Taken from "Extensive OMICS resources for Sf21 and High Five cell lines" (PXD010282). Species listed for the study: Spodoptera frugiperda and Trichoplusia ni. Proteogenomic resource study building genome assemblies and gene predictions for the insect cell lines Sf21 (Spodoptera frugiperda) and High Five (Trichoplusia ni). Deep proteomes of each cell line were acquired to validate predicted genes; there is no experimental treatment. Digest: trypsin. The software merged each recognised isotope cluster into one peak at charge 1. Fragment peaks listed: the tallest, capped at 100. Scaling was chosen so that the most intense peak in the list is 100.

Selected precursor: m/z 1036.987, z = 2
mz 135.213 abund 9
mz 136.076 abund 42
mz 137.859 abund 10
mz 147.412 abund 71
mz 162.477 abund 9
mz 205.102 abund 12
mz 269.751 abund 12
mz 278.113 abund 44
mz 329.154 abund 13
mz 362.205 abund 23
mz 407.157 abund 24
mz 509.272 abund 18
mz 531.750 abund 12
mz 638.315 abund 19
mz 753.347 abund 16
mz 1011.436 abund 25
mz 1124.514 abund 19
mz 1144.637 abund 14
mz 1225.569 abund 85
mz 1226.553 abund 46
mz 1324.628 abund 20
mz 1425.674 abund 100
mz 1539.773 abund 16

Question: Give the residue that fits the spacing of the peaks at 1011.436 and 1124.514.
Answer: The peaks are 113.078 apart, matching leucine or isoleucine (L/I) with residue mass 113.084.

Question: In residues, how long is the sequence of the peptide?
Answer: 17 amino acid residues.

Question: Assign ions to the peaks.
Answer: immonium Y 136.076, b_2 278.113, y_3 362.205, b_3 407.157, y_4 509.272, y_5 638.315, y_6 753.347, y_8 1011.436, y_9 1124.514, y_10 1225.569, y_11 1324.628, y_12 1425.674

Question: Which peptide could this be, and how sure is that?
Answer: YNEQLTVTLEEDEFSQK
P(correct): 0.99

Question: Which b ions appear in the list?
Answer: b2 and b3.

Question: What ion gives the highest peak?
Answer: That's y_12 at m/z 1425.674, in other words the last 12 residues (TVTLEEDEFSQK), charge 1+.

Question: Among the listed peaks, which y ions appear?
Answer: y3, y4, y5, y6, y8, y9, y10, y11 and y12.

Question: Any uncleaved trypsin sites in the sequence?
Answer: None were missed.